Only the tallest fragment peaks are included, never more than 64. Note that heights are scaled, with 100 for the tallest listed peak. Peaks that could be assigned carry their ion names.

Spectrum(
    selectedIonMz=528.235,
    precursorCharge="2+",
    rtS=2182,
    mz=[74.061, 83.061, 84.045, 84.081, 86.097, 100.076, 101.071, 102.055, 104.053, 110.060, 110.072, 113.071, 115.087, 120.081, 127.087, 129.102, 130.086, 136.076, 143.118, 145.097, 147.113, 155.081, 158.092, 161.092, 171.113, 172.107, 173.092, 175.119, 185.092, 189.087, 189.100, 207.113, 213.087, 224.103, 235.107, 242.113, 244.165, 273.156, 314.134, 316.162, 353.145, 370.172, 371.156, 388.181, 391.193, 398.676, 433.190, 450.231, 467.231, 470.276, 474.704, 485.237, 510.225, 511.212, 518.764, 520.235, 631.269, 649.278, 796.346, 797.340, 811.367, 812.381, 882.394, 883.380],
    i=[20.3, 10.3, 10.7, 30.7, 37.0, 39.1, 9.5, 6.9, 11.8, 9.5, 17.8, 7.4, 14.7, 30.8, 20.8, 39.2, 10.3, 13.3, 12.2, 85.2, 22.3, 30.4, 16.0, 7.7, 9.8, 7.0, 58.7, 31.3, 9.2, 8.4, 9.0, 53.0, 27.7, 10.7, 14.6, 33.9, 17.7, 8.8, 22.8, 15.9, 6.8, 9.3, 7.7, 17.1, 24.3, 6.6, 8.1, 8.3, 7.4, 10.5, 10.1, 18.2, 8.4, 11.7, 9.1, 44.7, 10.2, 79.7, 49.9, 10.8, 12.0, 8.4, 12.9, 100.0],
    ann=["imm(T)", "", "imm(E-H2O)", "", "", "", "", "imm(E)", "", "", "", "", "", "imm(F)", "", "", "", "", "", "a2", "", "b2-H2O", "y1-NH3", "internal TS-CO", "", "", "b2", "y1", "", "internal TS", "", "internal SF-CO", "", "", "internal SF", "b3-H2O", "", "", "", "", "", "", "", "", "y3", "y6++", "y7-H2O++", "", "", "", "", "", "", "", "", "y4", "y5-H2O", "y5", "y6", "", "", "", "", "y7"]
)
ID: ATSFEESER
Assignment confidence: secure
Modified residues: none | Formula: C43H66N12O19 | Explained intensity: 54% | Cleavages seen: 6 of 8 | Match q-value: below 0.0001 | From protein: Rho GTPase-activating protein 29 (ARHGAP29, Q52LW3) | Residues: 947-955 | Taxon: Homo sapiens | Observed mass: 1054.455 Da | Residues the ladder does not order: A1-T2, S7-E8

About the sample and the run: Organisms in this study: Homo sapiens and Mus musculus. Enzyme: trypsin. Instrument | Q Exactive.